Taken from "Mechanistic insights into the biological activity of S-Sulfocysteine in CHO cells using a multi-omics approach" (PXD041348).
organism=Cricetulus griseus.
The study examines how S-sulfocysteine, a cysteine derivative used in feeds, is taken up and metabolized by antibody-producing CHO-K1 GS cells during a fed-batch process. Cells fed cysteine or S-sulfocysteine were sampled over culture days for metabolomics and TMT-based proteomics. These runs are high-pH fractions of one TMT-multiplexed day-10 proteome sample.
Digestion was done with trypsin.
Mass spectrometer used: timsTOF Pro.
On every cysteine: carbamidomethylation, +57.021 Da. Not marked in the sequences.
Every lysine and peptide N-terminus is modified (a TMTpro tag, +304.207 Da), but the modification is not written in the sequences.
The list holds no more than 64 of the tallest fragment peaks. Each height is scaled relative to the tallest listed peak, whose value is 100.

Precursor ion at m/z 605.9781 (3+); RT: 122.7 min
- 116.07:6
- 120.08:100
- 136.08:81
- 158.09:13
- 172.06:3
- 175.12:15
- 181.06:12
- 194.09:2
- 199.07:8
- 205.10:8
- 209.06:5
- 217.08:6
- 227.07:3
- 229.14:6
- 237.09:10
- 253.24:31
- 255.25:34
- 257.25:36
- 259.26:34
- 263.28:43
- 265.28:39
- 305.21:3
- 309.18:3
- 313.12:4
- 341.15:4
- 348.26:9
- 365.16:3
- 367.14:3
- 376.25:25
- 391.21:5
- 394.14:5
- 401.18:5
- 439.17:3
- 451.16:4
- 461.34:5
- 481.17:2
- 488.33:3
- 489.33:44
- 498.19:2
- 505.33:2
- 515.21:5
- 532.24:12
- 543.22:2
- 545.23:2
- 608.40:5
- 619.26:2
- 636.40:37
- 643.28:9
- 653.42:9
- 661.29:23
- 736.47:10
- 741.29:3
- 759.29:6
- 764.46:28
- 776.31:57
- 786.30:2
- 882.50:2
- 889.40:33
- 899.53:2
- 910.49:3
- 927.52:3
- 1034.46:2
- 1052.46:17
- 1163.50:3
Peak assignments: 120.08 immonium F, 136.08 immonium Y, 158.09 y1-NH3, 175.12 y1, 305.21 cleaved tag, 348.26 a1, 376.25 b1, 401.18 y3-NH3, 461.34 a2, 489.33 b2, 532.24 y4, 608.40 a3, 636.40 b3, 643.28 y5-H2O, 661.29 y5, 736.47 a4, 759.29 y6-NH3, 764.46 b4, 776.31 y6, 889.40 y7, 899.53 a5, 910.49 b5-NH3, 927.52 b5, 1034.46 y8-H2O, 1052.46 y8, 1163.50 y9-NH3
Interpretation: AIFQYIDENQDR
Estimated confidence: confident, 99%
Next best: -
Modified residues: only the fixed ones; Precursor mass error: +0.1 ppm; Bond coverage: 9 of 11; Observed mass: 1814.912 Da; Order not fixed by the main ion series: N9-D11